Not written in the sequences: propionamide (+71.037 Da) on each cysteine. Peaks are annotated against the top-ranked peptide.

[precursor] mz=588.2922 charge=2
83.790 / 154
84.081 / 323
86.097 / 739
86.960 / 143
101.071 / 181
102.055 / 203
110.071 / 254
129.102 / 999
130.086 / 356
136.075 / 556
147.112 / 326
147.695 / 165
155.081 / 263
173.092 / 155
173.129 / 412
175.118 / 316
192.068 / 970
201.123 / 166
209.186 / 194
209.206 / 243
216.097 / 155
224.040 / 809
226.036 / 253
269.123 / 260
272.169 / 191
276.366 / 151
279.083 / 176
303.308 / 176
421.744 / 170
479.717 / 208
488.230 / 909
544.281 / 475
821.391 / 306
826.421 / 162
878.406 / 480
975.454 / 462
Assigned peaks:
| m/z | ion |
|---|---|
| 175.12 | y1 |
| 272.17 | y2 |
| 544.28 | y5 |
| 821.39 | y7 |
| 878.41 | y8 |
| 975.45 | y9 |
| 488.23 | y9++ |
| 201.12 | b2 |
| 479.72 | y9-NH3++ |
| 173.13 | a2 |
| 155.08 | int(PG) |
| 216.10 | int(NT) |
| 269.12 | int(PGN) |
| 86.10 | imm. L/I |
| 136.08 | imm. Y |
Interpretation: ISPGNYGNTPR (very strong, 99%)
Modified residues: none
Theoretical neutral mass: 1174.5731 Da
Mass error: -2.8 ppm
Source protein: Terminal uridylyltransferase 7 (Tut7, Q5BLK4)
Protein positions: 56-66
Species: Mus musculus
Residues whose order the peaks leave open: I1-S2, N5-Y6, G7-T9

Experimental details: Organism(s): Mus musculus. Recorded for this sample: strain: NIH-3T3; material: fibroblast cells; treatment: retroviral transduction of ARHGAP36-LAP; time: 24 hours after transduction; medium: DMEM with 10% calf serum; extract: LAP tandem affinity purification (anti-GFP and S-protein beads), on-bead digest. Proteins were cut into peptides with trypsin.